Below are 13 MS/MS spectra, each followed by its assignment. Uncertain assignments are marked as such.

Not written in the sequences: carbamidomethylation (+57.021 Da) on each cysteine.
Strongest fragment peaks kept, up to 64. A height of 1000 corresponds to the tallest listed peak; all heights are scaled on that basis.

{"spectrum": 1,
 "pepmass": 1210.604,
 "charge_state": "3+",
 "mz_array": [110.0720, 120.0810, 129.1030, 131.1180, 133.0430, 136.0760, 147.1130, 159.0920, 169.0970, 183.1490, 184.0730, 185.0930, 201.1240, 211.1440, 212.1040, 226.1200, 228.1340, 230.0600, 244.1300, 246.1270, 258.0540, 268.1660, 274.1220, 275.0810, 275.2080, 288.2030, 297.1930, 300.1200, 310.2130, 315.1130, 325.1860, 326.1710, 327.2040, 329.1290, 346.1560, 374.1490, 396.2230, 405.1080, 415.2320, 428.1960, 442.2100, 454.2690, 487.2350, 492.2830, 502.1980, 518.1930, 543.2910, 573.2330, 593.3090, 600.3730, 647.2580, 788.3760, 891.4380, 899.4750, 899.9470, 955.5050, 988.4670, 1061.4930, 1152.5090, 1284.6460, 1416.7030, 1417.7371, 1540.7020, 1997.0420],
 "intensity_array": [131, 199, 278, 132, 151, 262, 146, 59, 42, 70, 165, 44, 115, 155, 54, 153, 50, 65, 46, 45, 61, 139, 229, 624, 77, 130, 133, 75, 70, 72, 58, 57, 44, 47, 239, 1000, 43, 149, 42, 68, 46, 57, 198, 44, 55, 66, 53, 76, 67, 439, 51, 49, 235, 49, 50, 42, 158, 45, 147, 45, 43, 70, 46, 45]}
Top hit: CNVICPGLFPSDMAAPIVQAAGGSMTGGGVIPLDKK at M+1
Match confidence: 0.60
Matched peaks: 120.0810 imm. F, 129.1030 y1-18, 133.0430 a1, 147.1130 y1, 169.0970 internal-AP, 183.1490 internal-PI-28, 185.0930 internal-PS, 211.1440 internal-PI, 228.1340 internal-VQ, 244.1300 internal-DK, 246.1270 internal-IC-28, 258.0540 b2-17, 268.1660 internal-PGL, 274.1220 internal-IC, 275.0810 b2, 275.2080 y2, 300.1200 internal-PSD, 310.2130 internal-PIV, 315.1130 internal-CPG, 326.1710 internal-PLD, 327.2040 internal-NVI, 346.1560 a3, 374.1490 b3, 415.2320 internal-PGLF, 428.1960 internal-ICPG, 454.2690 internal-PLDK, 487.2350 b4, 502.1980 internal-PSDMA, 573.2330 internal-PSDMAA, 600.3730 y5, 647.2580 b5, 1061.4930 b9

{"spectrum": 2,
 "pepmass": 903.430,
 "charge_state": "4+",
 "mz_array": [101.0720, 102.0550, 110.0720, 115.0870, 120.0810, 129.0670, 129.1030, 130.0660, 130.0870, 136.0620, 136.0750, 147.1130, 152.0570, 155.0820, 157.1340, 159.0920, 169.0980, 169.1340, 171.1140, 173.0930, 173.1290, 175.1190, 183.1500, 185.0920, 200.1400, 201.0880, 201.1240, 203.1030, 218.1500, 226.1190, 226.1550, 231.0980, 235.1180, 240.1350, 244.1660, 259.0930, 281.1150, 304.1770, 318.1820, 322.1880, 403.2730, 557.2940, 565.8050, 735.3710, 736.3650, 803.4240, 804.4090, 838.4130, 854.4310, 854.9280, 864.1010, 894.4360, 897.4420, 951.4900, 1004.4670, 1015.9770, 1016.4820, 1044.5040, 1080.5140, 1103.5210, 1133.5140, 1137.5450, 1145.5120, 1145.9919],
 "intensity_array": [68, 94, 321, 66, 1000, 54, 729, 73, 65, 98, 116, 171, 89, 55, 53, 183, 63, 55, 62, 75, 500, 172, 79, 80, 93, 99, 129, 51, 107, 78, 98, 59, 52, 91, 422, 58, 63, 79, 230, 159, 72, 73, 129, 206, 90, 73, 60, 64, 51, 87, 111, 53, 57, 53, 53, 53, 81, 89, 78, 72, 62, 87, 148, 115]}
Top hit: SIPSGS[+79.9663]EKQAALSWGATEGQAELKDEQAAEEIAK at M+1
Match confidence: 0.20
Close rivals: SIPS[+79.9663]GSEKQAALSWGATEGQAELKDEQAAEEIAK at M+1 [0.15]; SIPSGSEKQAALS[+79.9663]WGATEGQAELKDEQAAEEIAK at M+1 [0.15]; S[+79.9663]IPSGSEKQAALSWGATEGQAELKDEQAAEEIAK at M+1 [0.05]
The fragments leave the site open.
Matched peaks for the leading candidate: 101.0720 imm. Q, 102.0550 imm. E, 129.1030 y1-18, 130.0870 y1-17, 147.1130 y1, 159.0920 imm. W, 173.1290 a2, 200.1400 y2-18, 201.1240 b2, 218.1500 y2, 1044.5040 y20^2, 1103.5210 y10, 1133.5140 b22^2, 1137.5450 y21^2

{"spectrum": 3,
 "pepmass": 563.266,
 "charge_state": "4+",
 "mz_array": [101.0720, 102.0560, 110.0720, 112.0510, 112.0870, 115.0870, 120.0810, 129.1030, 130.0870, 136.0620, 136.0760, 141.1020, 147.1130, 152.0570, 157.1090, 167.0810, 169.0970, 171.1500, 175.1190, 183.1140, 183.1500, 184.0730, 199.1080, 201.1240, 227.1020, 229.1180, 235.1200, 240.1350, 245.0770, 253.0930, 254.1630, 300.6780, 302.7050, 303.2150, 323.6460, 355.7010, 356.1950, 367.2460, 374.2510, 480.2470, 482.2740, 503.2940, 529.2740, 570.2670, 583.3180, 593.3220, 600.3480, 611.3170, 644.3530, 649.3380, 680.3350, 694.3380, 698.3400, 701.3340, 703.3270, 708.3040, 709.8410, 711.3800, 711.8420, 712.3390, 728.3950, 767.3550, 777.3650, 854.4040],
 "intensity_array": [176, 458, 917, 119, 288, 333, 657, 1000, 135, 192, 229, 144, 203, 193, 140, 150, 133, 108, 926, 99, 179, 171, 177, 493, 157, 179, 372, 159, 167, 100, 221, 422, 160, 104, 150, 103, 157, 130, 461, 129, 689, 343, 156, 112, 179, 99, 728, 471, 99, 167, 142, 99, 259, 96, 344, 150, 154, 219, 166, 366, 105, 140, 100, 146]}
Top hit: RPLDESSS[+79.9663]PSRNDQPEAKR at M+1
Match confidence: 0.65
Close rivals: RPLDESS[+79.9663]SPSRNDQPEAKR at M+1 [0.30]; RPLDES[+79.9663]SSPSRNDQPEAKR at M+1 [0.05]
The fragments leave the site open.
Matched peaks for the leading candidate: 101.0720 imm. Q, 102.0560 imm. E, 112.0870 imm. R-17, 157.1090 y1-18, 175.1190 y1, 254.1630 b2, 300.6780 y5^2, 303.2150 y2, 355.7010 y6-18^2, 356.1950 y6-17^2, 367.2460 b3, 374.2510 y3, 482.2740 b4, 503.2940 y4, 570.2670 internal-PSRND, 583.3180 y5-17, 600.3480 y5, 611.3170 b5, 649.3380 y11^2, 680.3350 b6-18, 698.3400 b6, 711.3800 y6-17, 712.3390 b13-98^2, 854.4040 b8-98

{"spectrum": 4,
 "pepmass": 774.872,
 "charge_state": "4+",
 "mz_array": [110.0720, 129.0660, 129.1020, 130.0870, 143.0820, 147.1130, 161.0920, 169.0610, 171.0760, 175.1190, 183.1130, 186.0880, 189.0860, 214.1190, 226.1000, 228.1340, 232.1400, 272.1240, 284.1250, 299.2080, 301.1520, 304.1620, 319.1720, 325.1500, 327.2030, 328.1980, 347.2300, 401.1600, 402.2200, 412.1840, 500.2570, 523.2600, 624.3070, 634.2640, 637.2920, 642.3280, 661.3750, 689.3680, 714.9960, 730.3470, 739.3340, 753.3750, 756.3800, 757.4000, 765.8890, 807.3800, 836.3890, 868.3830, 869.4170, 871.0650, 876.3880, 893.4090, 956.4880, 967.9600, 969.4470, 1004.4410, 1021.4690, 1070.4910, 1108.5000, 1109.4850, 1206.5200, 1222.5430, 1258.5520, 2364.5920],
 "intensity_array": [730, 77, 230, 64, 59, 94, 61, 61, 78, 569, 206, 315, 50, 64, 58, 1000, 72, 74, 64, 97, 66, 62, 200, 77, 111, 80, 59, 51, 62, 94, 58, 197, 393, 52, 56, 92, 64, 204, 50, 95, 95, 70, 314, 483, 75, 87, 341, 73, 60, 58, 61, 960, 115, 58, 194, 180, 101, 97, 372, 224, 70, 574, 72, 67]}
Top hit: GQLEEQ[+0.9840]HQPIALHSQSSMHSLNAAHTSR at M+1
Match confidence: 0.50
Close rivals: GQLEEQHQ[+0.9840]PIALHSQSSMHSLNAAHTSR at M+1 [0.20]; GQLEEQHQPIALHSQSSMHSLNAAHTSR at M+2 [0.15]
The extra dalton could be deamidation or an isotope peak.
Matched peaks for the leading candidate: 110.0720 imm. H, 169.0610 b2-17, 175.1190 y1, 186.0880 b2, 412.1840 b7^2, 500.2570 y4, 642.3280 y6, 739.3340 y7-17, 756.3800 y7, 807.3800 y15^2, 956.4880 y9, 967.9600 y18^2, 1070.4910 b19^2

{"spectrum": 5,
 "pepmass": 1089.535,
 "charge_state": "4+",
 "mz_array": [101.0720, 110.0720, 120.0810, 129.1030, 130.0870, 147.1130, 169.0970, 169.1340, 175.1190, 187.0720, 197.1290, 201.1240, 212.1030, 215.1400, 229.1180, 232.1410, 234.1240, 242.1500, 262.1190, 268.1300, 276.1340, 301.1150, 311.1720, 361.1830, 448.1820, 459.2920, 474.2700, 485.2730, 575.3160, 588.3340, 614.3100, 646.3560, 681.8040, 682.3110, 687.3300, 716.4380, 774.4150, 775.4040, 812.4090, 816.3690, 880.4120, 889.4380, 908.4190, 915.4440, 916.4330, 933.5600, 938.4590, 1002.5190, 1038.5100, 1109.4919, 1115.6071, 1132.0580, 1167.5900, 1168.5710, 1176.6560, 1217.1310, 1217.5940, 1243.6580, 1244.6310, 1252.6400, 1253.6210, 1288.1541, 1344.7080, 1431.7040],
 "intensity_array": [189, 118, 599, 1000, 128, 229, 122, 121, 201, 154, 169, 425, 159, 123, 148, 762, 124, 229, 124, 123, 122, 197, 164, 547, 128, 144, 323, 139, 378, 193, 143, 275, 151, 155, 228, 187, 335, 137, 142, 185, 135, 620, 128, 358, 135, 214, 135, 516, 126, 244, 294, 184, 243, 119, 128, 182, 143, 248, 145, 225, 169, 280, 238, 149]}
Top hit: DIKQESDVGENFQSTVAAVASTAQHTASETYEQLKEQLAK at M+3
Match confidence: 0.60
Close rivals: DIKQESDVGEN[+0.9840]FQSTVAAVASTAQHTASETYEQLKEQLAK at M+2 [0.20]
The extra dalton could be deamidation or an isotope peak.
Matched peaks for the leading candidate: 101.0720 imm. Q, 110.0720 imm. H, 120.0810 imm. F, 129.1030 y1-18, 130.0870 y1-17, 147.1130 y1, 201.1240 a2, 229.1180 b2, 242.1500 internal-VAA, 301.1150 internal-GEN, 448.1820 internal-GENF, 459.2920 y4, 485.2730 b4, 588.3340 y5, 614.3100 b5, 681.8040 b12^2, 682.3110 b12^2 13C, 716.4380 y6, 775.4040 y13-17^2, 816.3690 b7, 880.4120 b16-18^2, 915.4440 b8, 916.4330 b17-17^2, 938.4590 y16^2, 1002.5190 y17^2, 1132.0580 y20^2, 1167.5900 y21^2, 1217.1310 y22^2, 1252.6400 y23^2, 1288.1541 y24^2, 1431.7040 y27^2

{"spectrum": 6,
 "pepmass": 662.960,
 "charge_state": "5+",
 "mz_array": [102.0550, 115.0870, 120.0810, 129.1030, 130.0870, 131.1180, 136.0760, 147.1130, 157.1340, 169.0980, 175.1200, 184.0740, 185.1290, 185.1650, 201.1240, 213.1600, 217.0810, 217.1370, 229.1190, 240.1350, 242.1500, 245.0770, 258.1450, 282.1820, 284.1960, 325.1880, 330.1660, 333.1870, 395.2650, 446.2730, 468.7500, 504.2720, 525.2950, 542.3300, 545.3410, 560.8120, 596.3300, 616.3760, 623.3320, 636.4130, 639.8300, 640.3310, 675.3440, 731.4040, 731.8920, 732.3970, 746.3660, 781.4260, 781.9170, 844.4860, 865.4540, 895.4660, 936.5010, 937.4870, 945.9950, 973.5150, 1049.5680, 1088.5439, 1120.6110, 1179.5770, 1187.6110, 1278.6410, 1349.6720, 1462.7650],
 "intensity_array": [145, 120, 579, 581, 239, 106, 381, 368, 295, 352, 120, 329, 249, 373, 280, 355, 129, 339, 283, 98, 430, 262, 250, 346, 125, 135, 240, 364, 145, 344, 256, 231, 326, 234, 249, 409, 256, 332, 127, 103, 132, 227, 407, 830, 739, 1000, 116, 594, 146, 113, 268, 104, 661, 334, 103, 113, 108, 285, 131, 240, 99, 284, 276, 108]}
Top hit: MILHQIEALAAAGVTDIVLAVNYRPEIMEK at M+2
Match confidence: 0.99
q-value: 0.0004 | Stretches of unproven order: M1-Q5, I6-E7, A12-V14, D16-I17, N22-R24, P25-E29
Matched peaks: 102.0550 imm. E, 129.1030 y1-18, 130.0870 y1-17, 136.0760 imm. Y, 147.1130 y1, 157.1340 internal-AL-28, 185.1290 internal-AL, 185.1650 internal-IV-28, 201.1240 internal-VT, 213.1600 internal-IV, 217.0810 internal-TD, 217.1370 a2, 229.1190 internal-DI, 242.1500 internal-QI, 258.1450 y2-18, 284.1960 internal-VLA, 330.1660 internal-TDI, 468.7500 b8^2, 525.2950 b9^2, 560.8120 b10^2, 596.3300 b11^2, 623.3320 b5, 639.8300 y10^2, 640.3310 y10^2 13C, 675.3440 y11^2, 731.8920 y12^2, 732.3970 y12^2 13C, 746.3660 y6, 781.4260 y13^2, 865.4540 b7, 895.4660 y15^2, 936.5010 b8, 937.4870 y16-17^2, 945.9950 y16^2, 1049.5680 b9, 1120.6110 b10, 1179.5770 y9, 1278.6410 y10, 1349.6720 y11, 1462.7650 y12

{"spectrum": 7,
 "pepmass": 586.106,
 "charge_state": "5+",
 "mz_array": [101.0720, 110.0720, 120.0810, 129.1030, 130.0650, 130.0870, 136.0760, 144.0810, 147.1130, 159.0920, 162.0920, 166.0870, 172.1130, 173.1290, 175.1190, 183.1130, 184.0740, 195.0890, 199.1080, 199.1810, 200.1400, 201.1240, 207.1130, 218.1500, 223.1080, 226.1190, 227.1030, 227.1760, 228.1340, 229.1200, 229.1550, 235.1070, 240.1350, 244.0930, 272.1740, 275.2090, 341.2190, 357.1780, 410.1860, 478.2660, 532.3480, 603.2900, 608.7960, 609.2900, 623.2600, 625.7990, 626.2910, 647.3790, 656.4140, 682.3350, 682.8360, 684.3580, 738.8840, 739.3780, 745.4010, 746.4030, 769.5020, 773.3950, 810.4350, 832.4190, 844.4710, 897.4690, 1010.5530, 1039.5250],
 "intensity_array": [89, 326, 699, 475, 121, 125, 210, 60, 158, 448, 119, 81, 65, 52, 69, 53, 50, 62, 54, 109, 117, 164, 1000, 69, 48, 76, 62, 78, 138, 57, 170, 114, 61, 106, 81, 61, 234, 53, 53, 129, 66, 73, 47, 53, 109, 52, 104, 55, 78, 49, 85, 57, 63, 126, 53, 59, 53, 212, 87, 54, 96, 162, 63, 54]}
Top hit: SFQDIVGHYSRPDLLWLSYDKEKK at M+2
Match confidence: 0.90
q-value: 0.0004 | Stretches of unproven order: S1-F2, Q3-W16, K21-E22
Matched peaks: 101.0720 imm. Q, 110.0720 imm. H, 120.0810 imm. F, 129.1030 y1-18, 130.0870 y1-17, 136.0760 imm. Y, 147.1130 y1, 159.0920 imm. W, 173.1290 internal-LS-28, 183.1130 internal-LS-18, 195.0890 internal-GH, 199.1810 internal-LL-28, 201.1240 internal-LS, 207.1130 a2, 227.1760 internal-LL, 229.1200 internal-DI, 235.1070 b2, 244.0930 internal-QD, 275.2090 y2, 357.1780 internal-QDI, 532.3480 y4, 647.3790 y5, 810.4350 y6, 897.4690 y7, 1010.5530 y8

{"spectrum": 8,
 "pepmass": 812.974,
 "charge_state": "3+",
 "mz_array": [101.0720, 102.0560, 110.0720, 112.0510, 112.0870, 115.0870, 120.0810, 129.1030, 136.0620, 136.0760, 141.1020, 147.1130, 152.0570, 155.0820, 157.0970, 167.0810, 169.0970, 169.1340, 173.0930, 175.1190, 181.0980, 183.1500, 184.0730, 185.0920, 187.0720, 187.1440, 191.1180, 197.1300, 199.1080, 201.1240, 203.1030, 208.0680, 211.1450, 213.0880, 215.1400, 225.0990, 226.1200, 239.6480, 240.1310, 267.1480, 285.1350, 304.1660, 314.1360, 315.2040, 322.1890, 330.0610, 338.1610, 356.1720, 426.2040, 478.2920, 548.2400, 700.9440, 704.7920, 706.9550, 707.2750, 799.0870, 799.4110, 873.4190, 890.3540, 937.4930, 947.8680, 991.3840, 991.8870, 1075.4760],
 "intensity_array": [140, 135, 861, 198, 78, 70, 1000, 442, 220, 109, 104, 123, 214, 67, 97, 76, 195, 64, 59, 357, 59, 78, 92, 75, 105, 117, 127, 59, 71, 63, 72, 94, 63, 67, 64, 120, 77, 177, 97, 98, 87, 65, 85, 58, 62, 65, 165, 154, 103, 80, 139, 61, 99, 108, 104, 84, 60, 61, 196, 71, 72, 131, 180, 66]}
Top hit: AFHSDGQADS[+79.9663]EDEDEEDRFR at M+2
Match confidence: 0.80
Matched peaks: 101.0720 imm. Q, 102.0560 imm. E, 110.0720 imm. H, 112.0870 imm. R-17, 120.0810 imm. F, 175.1190 y1, 187.0720 internal-AD, 191.1180 a2, 225.0990 internal-HS, 239.6480 y3^2, 285.1350 internal-FH, 322.1890 y2, 338.1610 b3-18, 356.1720 b3, 426.2040 y6^2, 478.2920 y3, 548.2400 y8^2, 890.3540 y15-98^2, 947.8680 y16-98^2, 991.3840 y17-98^2, 991.8870 y17-98^2 13C

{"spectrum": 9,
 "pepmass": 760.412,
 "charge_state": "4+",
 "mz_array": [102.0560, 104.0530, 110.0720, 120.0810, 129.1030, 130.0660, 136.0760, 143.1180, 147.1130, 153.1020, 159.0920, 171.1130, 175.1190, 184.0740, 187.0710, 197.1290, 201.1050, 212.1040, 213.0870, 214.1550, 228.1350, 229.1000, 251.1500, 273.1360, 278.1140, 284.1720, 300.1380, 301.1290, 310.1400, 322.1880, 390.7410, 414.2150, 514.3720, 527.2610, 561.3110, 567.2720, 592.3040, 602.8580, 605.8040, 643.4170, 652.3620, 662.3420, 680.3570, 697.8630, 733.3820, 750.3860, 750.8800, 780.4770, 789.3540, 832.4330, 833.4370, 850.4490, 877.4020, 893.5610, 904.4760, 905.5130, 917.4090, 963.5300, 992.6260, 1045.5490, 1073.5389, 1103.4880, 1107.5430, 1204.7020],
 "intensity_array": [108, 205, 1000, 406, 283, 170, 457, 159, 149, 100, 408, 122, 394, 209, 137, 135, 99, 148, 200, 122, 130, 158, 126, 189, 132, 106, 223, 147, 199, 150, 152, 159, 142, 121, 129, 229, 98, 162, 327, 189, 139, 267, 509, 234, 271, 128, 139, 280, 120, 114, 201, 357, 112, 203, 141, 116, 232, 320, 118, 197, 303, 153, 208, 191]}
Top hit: RADYVGNTPVHLAAVGPN[+0.9840]PDVLHELLIR at M+1
Match confidence: 0.60
Close rivals: RADYVGNTPVHLAAVGPNPDVLHELLIR at M+2 [0.30]
The extra dalton could be deamidation or an isotope peak.
Matched peaks for the leading candidate: 102.0560 imm. E, 110.0720 imm. H, 136.0760 imm. Y, 175.1190 y1, 228.1350 internal-AVG, 310.1400 internal-PN[+0.9840]P, 322.1880 internal-HLA, 390.7410 y6^2, 514.3720 y4, 602.8580 y10^2, 605.8040 b11^2, 643.4170 y5, 662.3420 b12^2, 697.8630 b13^2, 733.3820 b14^2, 780.4770 y6, 893.5610 y7, 905.5130 y17-18^2, 992.6260 y8, 1045.5490 a10, 1073.5389 b10, 1204.7020 y10

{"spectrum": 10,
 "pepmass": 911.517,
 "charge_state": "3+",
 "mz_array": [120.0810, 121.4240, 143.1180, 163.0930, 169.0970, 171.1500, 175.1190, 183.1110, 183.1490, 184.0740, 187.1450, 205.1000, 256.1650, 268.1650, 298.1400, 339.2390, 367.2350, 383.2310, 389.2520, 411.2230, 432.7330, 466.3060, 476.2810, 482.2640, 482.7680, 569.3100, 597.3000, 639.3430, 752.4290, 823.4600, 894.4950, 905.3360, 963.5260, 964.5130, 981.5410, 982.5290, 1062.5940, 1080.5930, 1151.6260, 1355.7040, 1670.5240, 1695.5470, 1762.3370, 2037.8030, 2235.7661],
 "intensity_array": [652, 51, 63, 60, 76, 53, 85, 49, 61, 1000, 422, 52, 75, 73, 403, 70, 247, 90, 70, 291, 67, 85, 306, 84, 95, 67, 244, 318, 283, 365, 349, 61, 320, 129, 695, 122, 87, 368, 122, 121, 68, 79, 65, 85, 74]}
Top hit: TIPAELWPLGVVVGFAVSAAIYSITR at M+2
Match confidence: 0.90
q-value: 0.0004 | Stretches of unproven order: T1-A4, E5-F15, I24-T25
Matched peaks: 120.0810 imm. F, 169.0970 internal-PA, 175.1190 y1, 187.1450 a2, 256.1650 internal-GVV, 268.1650 internal-PLG, 298.1400 internal-PAE, 367.2350 internal-PLGV, 383.2310 b4, 389.2520 y3, 411.2230 internal-IPAE, 476.2810 y4, 482.2640 y9-18^2, 482.7680 y9-17^2, 597.3000 internal-PAELW, 639.3430 y5, 752.4290 y6, 823.4600 y7, 894.4950 y8, 963.5260 y9-18, 964.5130 y9-17, 981.5410 y9, 1062.5940 y10-18, 1080.5930 y10, 1151.6260 y11

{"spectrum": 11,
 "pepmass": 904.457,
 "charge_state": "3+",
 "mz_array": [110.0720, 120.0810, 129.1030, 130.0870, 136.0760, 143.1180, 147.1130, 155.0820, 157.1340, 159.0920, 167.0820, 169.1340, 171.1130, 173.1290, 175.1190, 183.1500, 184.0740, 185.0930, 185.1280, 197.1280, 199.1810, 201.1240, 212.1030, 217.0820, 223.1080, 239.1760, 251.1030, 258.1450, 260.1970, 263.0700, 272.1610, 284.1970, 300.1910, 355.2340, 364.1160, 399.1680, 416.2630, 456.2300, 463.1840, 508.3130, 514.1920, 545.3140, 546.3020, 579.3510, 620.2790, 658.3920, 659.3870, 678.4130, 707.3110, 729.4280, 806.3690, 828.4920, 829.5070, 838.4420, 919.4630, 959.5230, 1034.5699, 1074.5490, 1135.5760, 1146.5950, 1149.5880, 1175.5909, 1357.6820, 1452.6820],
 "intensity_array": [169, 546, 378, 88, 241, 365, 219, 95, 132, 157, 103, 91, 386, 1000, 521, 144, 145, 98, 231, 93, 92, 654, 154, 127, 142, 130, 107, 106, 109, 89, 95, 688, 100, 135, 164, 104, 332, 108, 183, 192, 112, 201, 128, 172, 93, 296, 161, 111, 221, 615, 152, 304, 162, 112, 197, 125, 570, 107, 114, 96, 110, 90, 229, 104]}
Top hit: LSGHEGPVSSLAFAPNGGLLVSGSWDR at M+1
Match confidence: 0.90
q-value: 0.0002 | Stretches of unproven order: L1-S2, H4-A12, F13-A14, P15-N16, G17-L19, L20-V21, S24-D26
Matched peaks: 110.0720 imm. H, 120.0810 imm. F, 159.0920 imm. W, 173.1290 a2, 175.1190 y1, 201.1240 b2, 258.1450 b3, 272.1610 internal-SLA, 284.1970 internal-GLL, 300.1910 internal-LVS, 620.2790 y5, 707.3110 y6, 919.4630 y8, 1074.5490 b23^2, 1135.5760 b12, 1146.5950 y11, 1149.5880 y23-18^2, 1357.6820 y13

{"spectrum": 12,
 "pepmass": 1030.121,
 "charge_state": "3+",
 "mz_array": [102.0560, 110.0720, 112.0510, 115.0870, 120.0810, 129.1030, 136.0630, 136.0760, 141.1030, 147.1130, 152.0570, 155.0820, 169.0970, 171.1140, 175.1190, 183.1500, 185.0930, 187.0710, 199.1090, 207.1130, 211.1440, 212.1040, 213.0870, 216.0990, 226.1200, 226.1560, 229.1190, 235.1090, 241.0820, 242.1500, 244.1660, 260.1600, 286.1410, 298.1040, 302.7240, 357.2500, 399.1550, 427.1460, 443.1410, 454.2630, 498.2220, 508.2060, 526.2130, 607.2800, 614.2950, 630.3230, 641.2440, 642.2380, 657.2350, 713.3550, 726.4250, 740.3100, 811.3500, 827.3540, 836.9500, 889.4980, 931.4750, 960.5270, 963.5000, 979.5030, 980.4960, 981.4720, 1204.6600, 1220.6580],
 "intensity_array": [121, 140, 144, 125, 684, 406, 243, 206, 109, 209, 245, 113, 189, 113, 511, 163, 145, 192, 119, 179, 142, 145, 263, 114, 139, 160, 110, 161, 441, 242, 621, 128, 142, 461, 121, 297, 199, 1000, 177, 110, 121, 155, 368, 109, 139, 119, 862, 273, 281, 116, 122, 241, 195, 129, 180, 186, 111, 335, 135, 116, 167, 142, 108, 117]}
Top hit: S[+79.9663]SISSDGVNDDEEPPFSANVAYVNQPLR at M+1
Match confidence: 0.20
Close rivals: S[+79.9663]SISSDGVN[+0.9840]DDEEPPFSANVAYVNQPLR [0.15]; SS[+79.9663]ISSDGVNDDEEPPFSANVAYVNQPLR at M+1 [0.10]; SSIS[+79.9663]SDGVNDDEEPPFSANVAYVNQPLR at M+1 [0.05]
Matched peaks for the leading candidate: 102.0560 imm. E, 120.0810 imm. F, 136.0760 imm. Y, 175.1190 y1, 726.4250 y6, 836.9500 y15^2, 889.4980 y7, 960.5270 y8

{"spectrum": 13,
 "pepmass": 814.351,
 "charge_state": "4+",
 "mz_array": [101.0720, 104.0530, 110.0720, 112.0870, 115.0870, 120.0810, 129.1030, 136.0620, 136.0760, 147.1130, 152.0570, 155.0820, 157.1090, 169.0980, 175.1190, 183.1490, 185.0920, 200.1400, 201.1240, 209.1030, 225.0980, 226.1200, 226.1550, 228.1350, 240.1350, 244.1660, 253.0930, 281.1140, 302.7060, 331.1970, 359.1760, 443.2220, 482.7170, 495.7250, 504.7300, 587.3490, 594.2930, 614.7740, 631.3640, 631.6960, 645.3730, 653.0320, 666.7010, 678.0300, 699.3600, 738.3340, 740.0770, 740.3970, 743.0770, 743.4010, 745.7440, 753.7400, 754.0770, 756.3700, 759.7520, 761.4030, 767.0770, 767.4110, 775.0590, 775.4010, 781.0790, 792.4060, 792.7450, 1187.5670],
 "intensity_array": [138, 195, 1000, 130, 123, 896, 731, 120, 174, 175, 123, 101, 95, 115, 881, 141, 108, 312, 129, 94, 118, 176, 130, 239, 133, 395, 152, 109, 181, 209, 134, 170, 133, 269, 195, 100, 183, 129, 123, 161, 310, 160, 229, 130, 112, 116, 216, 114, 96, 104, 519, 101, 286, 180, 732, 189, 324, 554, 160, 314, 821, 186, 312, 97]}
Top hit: T[+79.9663]TSREAQHDYGMVNGSGHDADIEDQKSPK at M+1
Match confidence: 0.60
Close rivals: TT[+79.9663]SREAQHDYGMVNGSGHDADIEDQKSPK at M+1 [0.20]; TTS[+79.9663]REAQHDYGMVNGSGHDADIEDQKSPK at M+1 [0.10]
The fragments leave the site open.
Matched peaks for the leading candidate: 101.0720 imm. Q, 104.0530 imm. M, 110.0720 imm. H, 112.0870 imm. R-17, 129.1030 y1-18, 136.0760 imm. Y, 147.1130 y1, 185.0920 b2-98, 226.1550 y2-18, 244.1660 y2, 331.1970 y3, 504.7300 b9-98^2, 587.3490 y5, 614.7740 b11-98^2, 756.3700 b7-98

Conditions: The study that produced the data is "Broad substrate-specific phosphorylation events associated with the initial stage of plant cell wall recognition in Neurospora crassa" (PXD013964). The analysed material came from Neurospora crassa. The enzyme used for digestion was trypsin. Instrument = Q Exactive.